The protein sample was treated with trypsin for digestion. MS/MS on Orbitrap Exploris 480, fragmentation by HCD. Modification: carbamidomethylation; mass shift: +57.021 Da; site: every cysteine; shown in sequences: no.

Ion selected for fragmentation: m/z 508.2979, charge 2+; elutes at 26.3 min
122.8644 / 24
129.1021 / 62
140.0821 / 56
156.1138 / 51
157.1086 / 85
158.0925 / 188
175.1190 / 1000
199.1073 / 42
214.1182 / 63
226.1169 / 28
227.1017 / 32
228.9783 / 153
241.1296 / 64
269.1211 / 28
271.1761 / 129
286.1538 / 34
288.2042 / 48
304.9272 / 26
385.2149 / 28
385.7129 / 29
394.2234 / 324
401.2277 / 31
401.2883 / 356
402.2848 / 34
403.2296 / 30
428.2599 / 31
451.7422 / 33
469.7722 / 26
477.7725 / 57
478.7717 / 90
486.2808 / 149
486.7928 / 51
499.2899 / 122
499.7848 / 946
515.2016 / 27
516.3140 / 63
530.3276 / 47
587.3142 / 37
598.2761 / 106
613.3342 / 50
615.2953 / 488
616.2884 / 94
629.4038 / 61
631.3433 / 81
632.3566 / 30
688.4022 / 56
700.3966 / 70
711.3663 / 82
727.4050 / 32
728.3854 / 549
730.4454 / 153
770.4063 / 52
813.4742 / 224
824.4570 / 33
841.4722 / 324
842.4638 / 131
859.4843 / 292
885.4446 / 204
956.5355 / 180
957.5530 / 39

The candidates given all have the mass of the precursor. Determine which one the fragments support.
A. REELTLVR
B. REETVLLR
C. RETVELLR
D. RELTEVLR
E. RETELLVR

Chosen: C (RETVELLR). Per candidate, the matched b and y ions number 5 for A, 8 for B, 10 for C, 8 for D and 6 for E.

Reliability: very strong
Interpreted peaks:
157.1086: y1-H2O+
158.0925: y1-NH3+
175.1190: y1+
269.1211: b2-NH3+
271.1761: y2-NH3+
286.1538: b2+
288.2042: y2+
401.2883: y3+
499.2899: prec-H2O++
499.7848: prec-NH3++
530.3276: y4+
598.2761: b5-NH3+
629.4038: y5+
700.3966: a6+
711.3663: b6-NH3+
728.3854: b6+
730.4454: y6+
824.4570: b7-NH3+
841.4722: b7+
842.4638: y7-NH3+
859.4843: y7+